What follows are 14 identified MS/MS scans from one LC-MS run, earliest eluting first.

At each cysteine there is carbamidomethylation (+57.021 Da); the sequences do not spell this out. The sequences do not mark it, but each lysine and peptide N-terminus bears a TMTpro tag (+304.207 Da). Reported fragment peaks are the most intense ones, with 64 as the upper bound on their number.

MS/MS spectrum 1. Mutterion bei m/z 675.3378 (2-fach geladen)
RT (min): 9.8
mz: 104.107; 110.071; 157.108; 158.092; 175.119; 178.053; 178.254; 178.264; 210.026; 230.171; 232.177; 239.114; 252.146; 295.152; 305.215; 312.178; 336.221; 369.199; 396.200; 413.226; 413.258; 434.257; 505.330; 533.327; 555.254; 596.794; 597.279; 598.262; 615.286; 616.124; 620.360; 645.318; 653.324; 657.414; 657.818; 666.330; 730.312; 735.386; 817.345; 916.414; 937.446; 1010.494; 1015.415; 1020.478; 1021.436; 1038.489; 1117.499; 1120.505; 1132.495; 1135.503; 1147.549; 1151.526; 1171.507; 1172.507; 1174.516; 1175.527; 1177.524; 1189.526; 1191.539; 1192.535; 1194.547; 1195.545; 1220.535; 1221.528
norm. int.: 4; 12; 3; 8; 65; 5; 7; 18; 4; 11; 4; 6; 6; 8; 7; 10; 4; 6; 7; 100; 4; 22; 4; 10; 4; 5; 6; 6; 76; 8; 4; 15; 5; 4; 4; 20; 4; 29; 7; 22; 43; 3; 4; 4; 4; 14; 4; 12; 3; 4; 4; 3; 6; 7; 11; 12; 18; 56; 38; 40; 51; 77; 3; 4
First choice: EVSDSDTHR (prob. 99%)
Precursor mass error: +4.9 ppm; Species: Mus musculus; Order not shown by the fragments: S5-D6
Labelled peaks: 413.226 y_3 | 615.286 y_5 | 175.119 y_1 | 937.446 b_6 | 735.386 b_4 | 916.414 y_8 | 434.257 b_1 | 666.330 precursor-H2O^2+ | 1038.489 b_7 | 110.071 immonium H | 312.178 y_2 | 533.327 b_2 | 295.152 y_2-NH3 | 158.092 y_1-NH3 | 396.200 y_3-NH3 | 305.215 intact tag | 817.345 y_7 | 597.279 y_5-H2O | 598.262 y_5-NH3 | 239.114 TH internal | 505.330 a_2 | 1020.478 b_7-H2O | 620.360 b_3 | 730.312 y_6 | 1010.494 a_7 | 157.108 y_1-H2O

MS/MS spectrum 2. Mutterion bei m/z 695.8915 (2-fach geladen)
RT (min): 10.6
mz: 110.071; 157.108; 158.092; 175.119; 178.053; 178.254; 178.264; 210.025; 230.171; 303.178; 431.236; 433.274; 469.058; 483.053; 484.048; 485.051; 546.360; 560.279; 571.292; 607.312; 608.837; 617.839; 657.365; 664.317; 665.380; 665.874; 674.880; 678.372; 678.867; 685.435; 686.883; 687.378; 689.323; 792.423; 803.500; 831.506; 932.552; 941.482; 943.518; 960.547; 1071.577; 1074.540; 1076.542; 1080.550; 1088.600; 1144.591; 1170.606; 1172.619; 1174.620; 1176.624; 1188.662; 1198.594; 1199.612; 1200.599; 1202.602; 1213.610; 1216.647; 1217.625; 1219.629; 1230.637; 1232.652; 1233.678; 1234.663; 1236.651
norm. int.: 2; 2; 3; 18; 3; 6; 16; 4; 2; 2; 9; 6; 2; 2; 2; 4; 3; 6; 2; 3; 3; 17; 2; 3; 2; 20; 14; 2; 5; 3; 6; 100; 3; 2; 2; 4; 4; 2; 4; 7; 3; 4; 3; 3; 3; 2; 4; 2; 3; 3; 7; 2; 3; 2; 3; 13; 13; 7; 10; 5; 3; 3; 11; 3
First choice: QLREEQQR (prob. 99%)
Precursor mass error: +2.5 ppm; Species: Mus musculus; Order not shown by the fragments: none
Labelled peaks: 687.378 precursor-NH3^2+ | 175.119 y_1 | 1216.647 b_7 | 431.236 y_3 | 1188.662 a_7 | 960.547 b_5 | 686.883 precursor-H2O^2+ | 560.279 y_4 | 433.274 b_1 | 932.552 a_5 | 943.518 b_5-NH3 | 831.506 b_4 | 608.837 b_7^2+ | 689.323 y_5 | 1088.600 b_6 | 685.435 b_3-NH3 | 546.360 b_2 | 158.092 y_1-NH3 | 1071.577 b_6-NH3 | 303.178 y_2 | 157.108 y_1-H2O | 941.482 y_7-NH3

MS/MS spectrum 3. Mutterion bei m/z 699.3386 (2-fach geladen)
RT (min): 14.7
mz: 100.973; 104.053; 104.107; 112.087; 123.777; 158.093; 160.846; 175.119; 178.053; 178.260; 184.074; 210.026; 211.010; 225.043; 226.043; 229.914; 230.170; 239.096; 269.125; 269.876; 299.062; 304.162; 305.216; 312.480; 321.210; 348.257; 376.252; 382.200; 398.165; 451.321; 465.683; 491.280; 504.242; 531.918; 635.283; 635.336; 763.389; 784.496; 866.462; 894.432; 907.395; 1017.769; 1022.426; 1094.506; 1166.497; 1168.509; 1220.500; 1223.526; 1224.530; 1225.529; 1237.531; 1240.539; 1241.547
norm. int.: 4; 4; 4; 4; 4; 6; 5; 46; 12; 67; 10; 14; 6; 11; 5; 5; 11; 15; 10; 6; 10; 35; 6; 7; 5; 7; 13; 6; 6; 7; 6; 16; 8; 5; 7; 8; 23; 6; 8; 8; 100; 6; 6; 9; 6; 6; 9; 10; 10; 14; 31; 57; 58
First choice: ADGSQMAEER (prob. 99%)
Precursor mass error: +3.5 ppm; Species: Mus musculus; Order not shown by the fragments: G3-S4, A7-E8
Labelled peaks: 907.395 y_8 | 175.119 y_1 | 304.162 y_2 | 763.389 b_5 | 491.280 b_2 | 376.252 b_1 | 1094.506 b_8 | 894.432 b_6 | 635.336 b_4 | 504.242 y_4 | 348.257 a_1 | 635.283 y_5 | 305.216 intact tag | 1022.426 y_9 | 158.093 y_1-NH3 | 112.087 immonium R-NH3 | 104.053 immonium M

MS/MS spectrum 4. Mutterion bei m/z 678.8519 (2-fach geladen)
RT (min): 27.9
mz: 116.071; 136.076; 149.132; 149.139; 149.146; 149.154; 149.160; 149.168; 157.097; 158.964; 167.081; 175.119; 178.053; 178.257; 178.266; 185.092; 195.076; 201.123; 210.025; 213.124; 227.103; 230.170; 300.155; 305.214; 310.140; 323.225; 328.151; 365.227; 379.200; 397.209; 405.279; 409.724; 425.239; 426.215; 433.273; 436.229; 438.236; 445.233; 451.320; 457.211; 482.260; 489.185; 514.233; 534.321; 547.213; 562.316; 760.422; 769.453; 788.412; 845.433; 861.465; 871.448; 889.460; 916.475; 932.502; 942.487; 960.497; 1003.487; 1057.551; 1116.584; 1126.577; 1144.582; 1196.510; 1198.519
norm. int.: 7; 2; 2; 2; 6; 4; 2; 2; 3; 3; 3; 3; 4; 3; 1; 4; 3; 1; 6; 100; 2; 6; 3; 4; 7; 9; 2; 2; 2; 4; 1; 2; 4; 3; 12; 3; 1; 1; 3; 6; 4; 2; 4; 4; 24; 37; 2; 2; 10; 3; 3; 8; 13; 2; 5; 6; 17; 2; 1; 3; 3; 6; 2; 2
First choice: QEPETAPSPP (prob. 99%)
Precursor mass error: -0.1 ppm; Species: Mus musculus; Order not shown by the fragments: P3-E4
Labelled peaks: 213.124 y_2 | 562.316 b_2 | 960.497 b_6 | 889.460 b_5 | 433.273 b_1 | 788.412 b_4 | 871.448 b_5-H2O | 116.071 y_1 | 310.140 PET-H2O internal | 942.487 b_6-H2O | 1144.582 b_8 | 932.502 a_6 | 397.209 y_4 | 305.214 intact tag | 534.321 a_2 | 185.092 PS internal | 167.081 PS-H2O internal | 1116.584 a_8 | 1126.577 b_8-H2O | 157.097 PS-CO internal | 300.155 y_3 | 861.465 a_5 | 760.422 a_4 | 227.103 EP internal | 328.151 PET internal | 379.200 y_4-H2O | 1057.551 b_7 | 405.279 a_1

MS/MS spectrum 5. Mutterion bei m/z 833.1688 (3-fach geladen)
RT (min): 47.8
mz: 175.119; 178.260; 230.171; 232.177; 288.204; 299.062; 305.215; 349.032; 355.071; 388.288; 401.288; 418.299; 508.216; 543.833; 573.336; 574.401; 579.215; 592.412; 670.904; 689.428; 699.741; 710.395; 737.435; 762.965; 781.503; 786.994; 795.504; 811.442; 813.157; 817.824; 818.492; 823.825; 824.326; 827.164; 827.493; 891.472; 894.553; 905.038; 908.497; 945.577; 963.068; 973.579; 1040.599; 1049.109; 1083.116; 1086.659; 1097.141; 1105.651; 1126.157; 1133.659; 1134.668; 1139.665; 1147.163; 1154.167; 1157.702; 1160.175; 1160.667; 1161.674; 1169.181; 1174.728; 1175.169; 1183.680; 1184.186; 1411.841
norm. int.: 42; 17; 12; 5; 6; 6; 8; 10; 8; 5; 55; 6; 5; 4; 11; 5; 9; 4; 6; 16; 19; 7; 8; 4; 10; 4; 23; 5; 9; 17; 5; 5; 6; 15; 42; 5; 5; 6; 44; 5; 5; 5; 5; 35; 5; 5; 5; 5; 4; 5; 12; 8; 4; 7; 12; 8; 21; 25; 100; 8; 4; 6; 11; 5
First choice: LRDNGLLAKPTHGDIIR (prob. 99%)
Precursor mass error: +2.4 ppm; Species: Mus musculus; Order not shown by the fragments: N4-L6, G13-D14
Labelled peaks: 401.288 y_3 | 908.497 y_8 | 175.119 y_1 | 827.493 precursor-NH3^3+ | 1049.109 b_14^2+ | 795.504 b_9^2+ | 689.428 b_3 | 827.164 precursor-H2O^3+ | 1157.702 b_8 | 573.336 y_5 | 305.215 intact tag | 710.395 y_6 | 905.038 y_14^2+ | 670.904 y_9^2+ | 418.299 b_1 | 288.204 y_2 | 508.216 PTHGD internal | 1086.659 b_7 | 1411.841 y_10 | 1097.141 b_15-NH3^2+ | 574.401 b_2 | 894.553 b_11^2+ | 891.472 y_8-NH3 | 1105.651 b_15^2+ | 1040.599 y_16^2+ | 973.579 b_6 | 945.577 a_6 | 811.442 y_7 | 543.833 b_7^2+ | 762.965 y_11^2+ | 786.994 b_9-NH3^2+

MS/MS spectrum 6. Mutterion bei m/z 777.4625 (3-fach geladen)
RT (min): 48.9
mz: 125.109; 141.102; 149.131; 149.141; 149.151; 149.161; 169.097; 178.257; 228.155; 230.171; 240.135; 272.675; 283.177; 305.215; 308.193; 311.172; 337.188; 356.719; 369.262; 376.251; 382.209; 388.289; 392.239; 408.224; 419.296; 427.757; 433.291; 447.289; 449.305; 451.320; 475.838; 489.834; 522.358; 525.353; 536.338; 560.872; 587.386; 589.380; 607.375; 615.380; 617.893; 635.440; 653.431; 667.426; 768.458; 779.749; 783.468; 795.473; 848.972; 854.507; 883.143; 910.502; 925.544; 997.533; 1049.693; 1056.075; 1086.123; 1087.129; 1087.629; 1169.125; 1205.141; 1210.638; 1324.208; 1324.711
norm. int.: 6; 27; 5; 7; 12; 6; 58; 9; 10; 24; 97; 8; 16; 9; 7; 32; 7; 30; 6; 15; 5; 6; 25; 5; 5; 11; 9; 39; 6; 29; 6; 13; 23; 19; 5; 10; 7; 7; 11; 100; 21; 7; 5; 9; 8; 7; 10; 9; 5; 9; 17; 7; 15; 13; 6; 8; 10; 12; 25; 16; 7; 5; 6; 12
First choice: KQLAAGGVSDCLAK (prob. 99%)
Precursor mass error: +2.0 ppm; Species: Mus musculus; Order not shown by the fragments: none
Labelled peaks: 451.320 y_1 | 522.358 y_2 | 617.893 b_7^2+ | 525.353 b_4^2+ | 997.533 y_6 | 489.834 b_3^2+ | 560.872 b_5^2+ | 305.215 intact tag | 433.291 b_2^2+ | 667.426 b_8^2+ | 795.473 y_4 | 768.458 b_10^2+ | 589.380 b_6^2+ | 635.440 y_3 | 910.502 y_5 | 369.262 b_1^2+ | 1049.693 b_4 | 1210.638 y_9

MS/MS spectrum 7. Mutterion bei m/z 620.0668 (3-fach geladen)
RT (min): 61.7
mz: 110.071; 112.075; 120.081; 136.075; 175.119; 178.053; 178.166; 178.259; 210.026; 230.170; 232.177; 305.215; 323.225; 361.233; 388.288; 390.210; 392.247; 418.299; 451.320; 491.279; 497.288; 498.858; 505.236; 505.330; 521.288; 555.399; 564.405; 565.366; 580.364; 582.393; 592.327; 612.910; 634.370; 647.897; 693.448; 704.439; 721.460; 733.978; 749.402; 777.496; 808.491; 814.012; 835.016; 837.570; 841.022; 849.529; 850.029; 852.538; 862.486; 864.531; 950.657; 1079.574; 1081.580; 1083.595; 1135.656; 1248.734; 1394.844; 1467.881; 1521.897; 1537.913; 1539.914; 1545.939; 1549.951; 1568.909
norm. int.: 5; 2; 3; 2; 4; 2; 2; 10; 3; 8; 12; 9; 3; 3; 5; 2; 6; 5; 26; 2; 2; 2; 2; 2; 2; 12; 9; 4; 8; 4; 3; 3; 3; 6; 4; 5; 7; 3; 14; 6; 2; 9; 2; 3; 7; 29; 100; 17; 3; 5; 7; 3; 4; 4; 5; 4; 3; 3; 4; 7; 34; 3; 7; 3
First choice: SLEDLKLK (prob. 98%)
Precursor mass error: +1.6 ppm; Order not shown by the fragments: none
Labelled peaks: 451.320 y_1 | 749.402 b_4 | 555.399 y_4^2+ | 564.405 y_2 | 305.215 intact tag | 392.247 b_1 | 647.897 b_6^2+ | 704.439 b_7^2+ | 634.370 b_3 | 612.910 y_5^2+ | 733.978 y_7^2+ | 862.486 b_5 | 505.330 b_2 | 498.858 y_3^2+

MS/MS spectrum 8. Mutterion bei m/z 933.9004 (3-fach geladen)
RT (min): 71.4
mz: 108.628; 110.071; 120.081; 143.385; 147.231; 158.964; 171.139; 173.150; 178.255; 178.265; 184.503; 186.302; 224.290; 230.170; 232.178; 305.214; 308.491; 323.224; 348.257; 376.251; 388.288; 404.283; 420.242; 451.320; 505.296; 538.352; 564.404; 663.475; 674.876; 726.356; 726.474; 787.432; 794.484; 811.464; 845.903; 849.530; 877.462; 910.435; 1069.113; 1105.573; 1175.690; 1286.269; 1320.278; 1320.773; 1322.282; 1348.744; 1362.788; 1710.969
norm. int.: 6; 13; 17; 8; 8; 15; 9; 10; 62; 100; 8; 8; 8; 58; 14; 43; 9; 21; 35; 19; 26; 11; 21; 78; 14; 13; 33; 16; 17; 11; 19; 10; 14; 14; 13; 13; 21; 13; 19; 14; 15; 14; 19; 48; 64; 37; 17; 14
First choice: DKFSFDLGKGEVIK (prob. 90%)
Precursor mass error: +3.8 ppm; Species: Mus musculus; Order not shown by the fragments: K2-D6, L7-K9, G10-E11
Labelled peaks: 451.320 y_1 | 305.214 intact tag | 1348.744 b_6 | 564.404 y_2 | 420.242 b_1 | 1069.113 b_11^2+ | 726.474 y_8^2+ | 120.081 immonium F | 674.876 b_6^2+ | 663.475 y_3 | 849.530 y_5

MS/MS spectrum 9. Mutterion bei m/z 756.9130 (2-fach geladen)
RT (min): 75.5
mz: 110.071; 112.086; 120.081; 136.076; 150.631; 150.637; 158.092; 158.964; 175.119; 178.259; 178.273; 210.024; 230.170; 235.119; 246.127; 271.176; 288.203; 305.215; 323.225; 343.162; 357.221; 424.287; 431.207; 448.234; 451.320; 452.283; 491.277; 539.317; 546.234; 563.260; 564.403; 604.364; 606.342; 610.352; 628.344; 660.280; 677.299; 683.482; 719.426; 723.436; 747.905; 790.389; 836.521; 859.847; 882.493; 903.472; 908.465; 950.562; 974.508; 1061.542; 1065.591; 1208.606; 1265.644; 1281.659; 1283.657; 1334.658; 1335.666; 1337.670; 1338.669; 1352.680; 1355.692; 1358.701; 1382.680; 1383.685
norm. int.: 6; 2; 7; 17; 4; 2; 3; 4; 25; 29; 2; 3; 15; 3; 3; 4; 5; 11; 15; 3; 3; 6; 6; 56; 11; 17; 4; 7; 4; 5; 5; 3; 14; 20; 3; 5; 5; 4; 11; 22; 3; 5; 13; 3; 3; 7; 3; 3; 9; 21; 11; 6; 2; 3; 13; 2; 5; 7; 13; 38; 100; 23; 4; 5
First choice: FSALLNDCIR (prob. 99%)
Precursor mass error: +1.6 ppm; Species: Mus musculus; Order not shown by the fragments: none
Labelled peaks: 448.234 y_3 | 175.119 y_1 | 723.436 b_4 | 1061.542 y_9 | 610.352 b_3 | 452.283 b_1 | 836.521 b_5 | 1065.591 b_7 | 305.215 intact tag | 974.508 y_8 | 903.472 y_7 | 539.317 b_2 | 120.081 immonium F | 431.207 y_3-NH3 | 424.287 a_1 | 790.389 y_6 | 563.260 y_4 | 288.203 y_2 | 660.280 y_5-NH3 | 677.299 y_5 | 546.234 y_4-NH3 | 271.176 y_2-NH3 | 747.905 precursor-H2O^2+ | 950.562 b_6 | 343.162 LND internal | 158.092 y_1-NH3 | 112.086 immonium R-NH3

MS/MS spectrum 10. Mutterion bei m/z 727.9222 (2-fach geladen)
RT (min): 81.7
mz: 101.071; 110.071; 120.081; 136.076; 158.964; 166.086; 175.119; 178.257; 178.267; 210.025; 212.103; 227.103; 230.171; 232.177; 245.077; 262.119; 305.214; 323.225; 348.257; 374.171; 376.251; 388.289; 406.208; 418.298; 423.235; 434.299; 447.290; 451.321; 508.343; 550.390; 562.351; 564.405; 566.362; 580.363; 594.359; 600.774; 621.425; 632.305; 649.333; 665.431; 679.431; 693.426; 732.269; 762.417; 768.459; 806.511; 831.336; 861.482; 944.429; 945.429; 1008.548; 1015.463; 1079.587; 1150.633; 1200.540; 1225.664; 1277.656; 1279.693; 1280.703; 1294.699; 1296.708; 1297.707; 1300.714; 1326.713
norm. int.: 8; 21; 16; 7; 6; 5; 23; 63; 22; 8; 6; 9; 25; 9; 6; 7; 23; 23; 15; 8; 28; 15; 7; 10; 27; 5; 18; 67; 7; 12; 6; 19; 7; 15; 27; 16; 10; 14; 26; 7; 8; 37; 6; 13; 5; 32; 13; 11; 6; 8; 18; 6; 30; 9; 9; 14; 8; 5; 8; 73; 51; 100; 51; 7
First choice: AAFVLPEFTR (prob. 99%)
Precursor mass error: +3.1 ppm; Species: Mus musculus; Order not shown by the fragments: P6-E7, F8-T9
Labelled peaks: 693.426 b_4 | 806.511 b_5 | 1079.587 y_9 | 376.251 b_1 | 594.359 b_3 | 423.235 y_3 | 649.333 y_5 | 305.214 intact tag | 175.119 y_1 | 447.290 b_2 | 1008.548 y_8 | 120.081 immonium F | 348.257 a_1 | 632.305 y_5-NH3 | 762.417 y_6 | 861.482 y_7 | 374.171 PEF internal | 1280.703 b_9 | 665.431 a_4 | 566.362 a_3 | 406.208 y_3-NH3

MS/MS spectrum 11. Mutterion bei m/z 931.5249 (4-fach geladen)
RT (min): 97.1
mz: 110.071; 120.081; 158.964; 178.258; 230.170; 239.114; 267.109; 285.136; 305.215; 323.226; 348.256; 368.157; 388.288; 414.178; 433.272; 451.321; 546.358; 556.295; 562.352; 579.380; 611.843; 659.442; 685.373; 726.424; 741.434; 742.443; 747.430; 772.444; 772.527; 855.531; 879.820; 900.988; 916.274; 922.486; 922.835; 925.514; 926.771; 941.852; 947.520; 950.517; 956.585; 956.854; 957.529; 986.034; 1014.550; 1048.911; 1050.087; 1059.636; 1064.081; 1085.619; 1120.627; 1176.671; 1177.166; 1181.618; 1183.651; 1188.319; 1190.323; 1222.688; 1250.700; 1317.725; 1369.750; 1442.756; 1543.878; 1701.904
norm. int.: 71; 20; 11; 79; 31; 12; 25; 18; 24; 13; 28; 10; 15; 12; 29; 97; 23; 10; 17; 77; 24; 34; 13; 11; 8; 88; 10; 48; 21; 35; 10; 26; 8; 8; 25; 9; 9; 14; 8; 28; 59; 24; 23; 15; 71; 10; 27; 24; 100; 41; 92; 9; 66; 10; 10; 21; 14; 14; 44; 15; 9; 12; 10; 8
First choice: QLLLTADDRVNPCIGGVILFHETLYQK via the M+1 peak (prob. 90%)
Order not shown by the fragments: T5-D7, D8-N11, P12-C13
Labelled peaks: 1064.081 b_17^2+ | 451.321 y_1 | 1120.627 b_18^2+ | 742.443 y_3 | 579.380 y_2 | 1014.550 b_16^2+ | 110.071 immonium H | 1177.166 b_19^2+ | 956.585 y_5 | 772.444 b_11^2+ | 1250.700 b_20^2+ | 1085.619 y_6 | 855.531 y_4 | 659.442 b_3 | 433.272 b_1 | 900.988 b_13^2+ | 922.835 b_22^3+ | 267.109 HE internal | 1059.636 b_7 | 305.215 intact tag | 611.843 y_7^2+ | 546.358 b_2 | 957.529 b_14^2+ | 772.527 b_4 | 120.081 immonium F | 285.136 FH internal | 562.352 y_2-NH3 | 986.034 b_15^2+ | 1222.688 y_7 | 685.373 y_8^2+ | 239.114 HE-CO internal | 414.178 FHE internal | 1543.878 b_11 | 879.820 b_21^3+ | 368.157 HET internal | 926.771 precursor-H2O^4+ | 1369.750 y_8

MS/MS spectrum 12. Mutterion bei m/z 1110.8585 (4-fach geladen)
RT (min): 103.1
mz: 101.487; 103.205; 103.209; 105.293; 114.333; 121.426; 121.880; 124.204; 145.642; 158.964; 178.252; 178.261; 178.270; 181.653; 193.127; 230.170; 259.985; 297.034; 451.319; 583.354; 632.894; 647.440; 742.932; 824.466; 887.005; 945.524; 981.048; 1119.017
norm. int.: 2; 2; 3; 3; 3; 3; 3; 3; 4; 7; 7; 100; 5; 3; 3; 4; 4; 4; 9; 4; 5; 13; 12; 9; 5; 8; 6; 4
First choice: DAKELVGYYIEASVVGSGKWEPCNNNPVK (prob. 90%)
Precursor mass error: +2.4 ppm; Species: Mus musculus; Order not shown by the fragments: D1-L5, G7-Y8, I10-E11, S13-N26, P27-V28
Labelled peaks: 647.440 y_3 | 742.932 b_8^2+ | 824.466 b_9^2+ | 451.319 y_1 | 945.524 b_11^2+ | 981.048 b_12^2+ | 632.894 b_6^2+ | 583.354 b_5^2+

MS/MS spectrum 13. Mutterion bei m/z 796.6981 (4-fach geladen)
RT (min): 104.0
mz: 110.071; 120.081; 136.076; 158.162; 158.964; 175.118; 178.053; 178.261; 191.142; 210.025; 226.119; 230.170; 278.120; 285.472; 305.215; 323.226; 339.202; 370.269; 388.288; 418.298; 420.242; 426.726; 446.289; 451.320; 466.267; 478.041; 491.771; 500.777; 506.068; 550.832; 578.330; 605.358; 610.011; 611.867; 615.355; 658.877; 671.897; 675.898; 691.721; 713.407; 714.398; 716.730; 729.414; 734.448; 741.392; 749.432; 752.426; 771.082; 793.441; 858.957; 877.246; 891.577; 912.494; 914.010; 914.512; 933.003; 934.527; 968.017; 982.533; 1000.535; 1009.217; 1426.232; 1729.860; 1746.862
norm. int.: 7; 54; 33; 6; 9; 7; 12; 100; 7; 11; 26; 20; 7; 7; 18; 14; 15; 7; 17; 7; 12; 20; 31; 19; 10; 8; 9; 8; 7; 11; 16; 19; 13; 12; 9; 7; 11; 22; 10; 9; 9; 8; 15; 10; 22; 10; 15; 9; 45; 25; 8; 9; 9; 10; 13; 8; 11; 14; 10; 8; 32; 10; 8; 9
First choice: DGKALEQFLQEYFDGNLKR (prob. 90%)
Precursor mass error: +2.7 ppm; Species: Mus musculus; Order not shown by the fragments: G2-E6, L9-E11, Y12-D14, G15-K18
Labelled peaks: 120.081 immonium F | 136.076 immonium Y | 446.289 y_5^2+ | 675.898 b_7^2+ | 305.215 intact tag | 420.242 b_1 | 611.867 b_6^2+ | 934.527 b_11^2+ | 749.432 b_8^2+ | 891.577 y_5 | 658.877 y_8^2+ | 175.118 y_1

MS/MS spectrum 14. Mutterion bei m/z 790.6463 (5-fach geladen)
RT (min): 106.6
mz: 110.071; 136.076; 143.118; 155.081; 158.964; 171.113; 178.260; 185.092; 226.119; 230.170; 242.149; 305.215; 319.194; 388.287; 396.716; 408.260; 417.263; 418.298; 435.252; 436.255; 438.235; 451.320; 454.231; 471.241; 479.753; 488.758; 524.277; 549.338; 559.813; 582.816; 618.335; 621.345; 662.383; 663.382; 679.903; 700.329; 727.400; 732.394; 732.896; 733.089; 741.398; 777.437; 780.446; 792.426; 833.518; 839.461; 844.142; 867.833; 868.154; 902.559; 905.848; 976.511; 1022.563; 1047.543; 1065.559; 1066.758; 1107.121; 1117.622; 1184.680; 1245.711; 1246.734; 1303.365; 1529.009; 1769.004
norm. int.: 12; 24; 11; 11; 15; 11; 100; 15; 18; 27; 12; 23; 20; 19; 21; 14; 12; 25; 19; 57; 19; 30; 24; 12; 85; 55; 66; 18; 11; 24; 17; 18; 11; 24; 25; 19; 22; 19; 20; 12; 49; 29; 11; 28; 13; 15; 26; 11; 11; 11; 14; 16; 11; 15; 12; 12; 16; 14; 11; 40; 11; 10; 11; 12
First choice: LMNETTAVALAYGIYKQDLPSLDEKPR (prob. 90%)
Precursor mass error: +2.5 ppm; Species: Mus musculus; Order not shown by the fragments: T5-A7, V8-A11, Y12-I14, Y15-D18, P20-D23, E24-R27
Labelled peaks: 1245.711 y_8 | 792.426 b_4 | 844.142 y_16^3+ | 679.903 y_9^2+ | 418.298 b_1 | 136.076 immonium Y | 663.382 b_3 | 454.231 QDLP internal | 305.215 intact tag | 549.338 b_2 | 976.511 b_6-H2O | 1047.543 b_7-H2O | 839.461 YKQD internal | 408.260 y_4-H2O^2+ | 833.518 y_4 | 417.263 y_4^2+ | 242.149 AVA internal | 1065.559 b_7 | 733.089 y_13^3+

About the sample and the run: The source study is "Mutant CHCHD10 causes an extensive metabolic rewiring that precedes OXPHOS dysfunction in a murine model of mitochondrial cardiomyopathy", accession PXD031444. Source species: Mus musculus. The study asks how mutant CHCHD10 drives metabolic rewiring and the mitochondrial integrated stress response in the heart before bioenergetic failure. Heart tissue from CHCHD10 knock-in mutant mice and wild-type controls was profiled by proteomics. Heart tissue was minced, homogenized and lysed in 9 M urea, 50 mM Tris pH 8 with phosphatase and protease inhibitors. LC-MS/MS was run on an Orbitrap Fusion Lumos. Sample details: material: heart. Proteins were proteolysed with trypsin. Setup: Orbitrap Fusion Lumos, HCD.